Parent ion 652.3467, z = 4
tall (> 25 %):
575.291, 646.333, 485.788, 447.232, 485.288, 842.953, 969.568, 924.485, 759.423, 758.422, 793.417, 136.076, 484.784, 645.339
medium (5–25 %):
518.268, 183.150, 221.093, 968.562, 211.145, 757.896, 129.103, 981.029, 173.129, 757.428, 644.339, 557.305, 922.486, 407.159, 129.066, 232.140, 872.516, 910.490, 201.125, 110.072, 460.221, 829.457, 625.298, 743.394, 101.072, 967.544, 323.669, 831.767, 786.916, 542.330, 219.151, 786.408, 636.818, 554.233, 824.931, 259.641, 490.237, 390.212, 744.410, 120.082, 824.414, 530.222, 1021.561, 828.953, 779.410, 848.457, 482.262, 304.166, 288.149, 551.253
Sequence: LSIEGLKSLYDTGHAVYLAGAGNTR
P(correct): 90%
Molecular formula: C115H184N32O37 | Theoretical neutral mass: 2605.3500 Da | Mass error: +2.9 ppm | Share of listed intensity explained: 51% | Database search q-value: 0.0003 | Cleavage: one end was not made by the enzyme
Ion assignments: 101.072: int. AG-CO; 110.072: immonium H; 129.066: int. AG; 136.076: immonium Y; 173.129: a2; 201.125: b2; 259.641: y5²⁺; 288.149: y6²⁺; 323.669: y7²⁺; 390.212: y3; 447.232: y4; 482.262: b5-H2O; 518.268: y5; 575.291: y6; 646.333: y7; 757.896: b14²⁺; 759.423: y8; 793.417: b15²⁺; 831.767: y24³⁺; 842.953: b16²⁺; 922.486: y9; 924.485: b17²⁺; 981.029: b18²⁺; 1021.561: y10

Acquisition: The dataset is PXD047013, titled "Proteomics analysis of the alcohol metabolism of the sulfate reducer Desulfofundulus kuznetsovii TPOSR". Organism of origin: Desulfofundulus sp. TPOSR. Experimental condition: strain: TPOSR (DSM 110707); genome: GCF_011393055.1; material: cells; treatment: lactate (20 mM) as electron donor; time: mid-exponential phase. The peptides come from proteins digested with trypsin. Spectra were recorded on Orbitrap Exploris 480 using HCD fragmentation.